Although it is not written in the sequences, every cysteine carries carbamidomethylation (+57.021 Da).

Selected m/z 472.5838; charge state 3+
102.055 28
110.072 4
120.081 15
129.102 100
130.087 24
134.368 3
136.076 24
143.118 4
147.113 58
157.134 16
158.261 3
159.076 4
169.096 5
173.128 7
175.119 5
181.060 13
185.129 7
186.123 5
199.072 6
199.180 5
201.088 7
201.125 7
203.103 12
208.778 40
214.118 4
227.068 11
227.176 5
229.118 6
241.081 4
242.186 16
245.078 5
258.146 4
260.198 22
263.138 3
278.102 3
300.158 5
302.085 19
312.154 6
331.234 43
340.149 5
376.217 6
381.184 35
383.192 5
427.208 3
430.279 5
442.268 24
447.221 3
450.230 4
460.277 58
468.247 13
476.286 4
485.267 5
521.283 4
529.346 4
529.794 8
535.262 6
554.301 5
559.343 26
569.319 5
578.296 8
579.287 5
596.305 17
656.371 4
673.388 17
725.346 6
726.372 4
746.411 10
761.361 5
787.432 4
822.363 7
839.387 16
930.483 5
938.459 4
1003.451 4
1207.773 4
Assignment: EDLKQENVEALK
Confidence: 0.99
Modified residues: none
Chemical formula: C60H102N16O23
Calculated mass: 1414.7304 Da
Intensity explained: 63%
Bonds covered: 9 of 11
Protein: Formate--tetrahydrofolate ligase (fhs, A0A3S6QUU8)
Location: 340-351
Neutral mass: 1414.730 Da
Order not shown by the fragments: E1-D2, Q5-E6
What each peak is: {"129.102": "y(1)-18", "460.277": "y(4)", "147.113": "y(1)", "331.234": "y(3)", "102.055": "a(1)", "559.343": "y(5)", "442.268": "y(4)-18", "130.087": "y(1)-17", "260.198": "y(2)", "673.388": "y(6)", "596.305": "b(5)-18", "157.134": "internal AL-28", "839.387": "b(7)-18", "242.186": "y(2)-18", "468.247": "b(4)-18", "227.068": "b(2)-18", "529.794": "y(9)^2+", "185.129": "internal AL", "201.088": "internal EA", "201.125": "internal DL-28", "229.118": "internal DL", "725.346": "b(6)-18", "930.483": "y(8)", "340.149": "b(3)-18", "300.158": "internal VEA", "186.123": "internal NV-28", "245.078": "b(2)", "938.459": "b(8)-18", "521.283": "y(9)-17^2+", "214.118": "internal NV", "656.371": "y(6)-17"}

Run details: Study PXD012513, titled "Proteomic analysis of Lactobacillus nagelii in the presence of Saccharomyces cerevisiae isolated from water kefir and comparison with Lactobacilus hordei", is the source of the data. Experimental condition: organism: Liquorilactobacillus hordei; strain: TMW 1.1822; material: whole culture cells; treatment: none (single culture); time: 10 hour; medium: water kefir medium. Protease used: trypsin. Acquisition details: instrument Q Exactive HF, fragmentation HCD.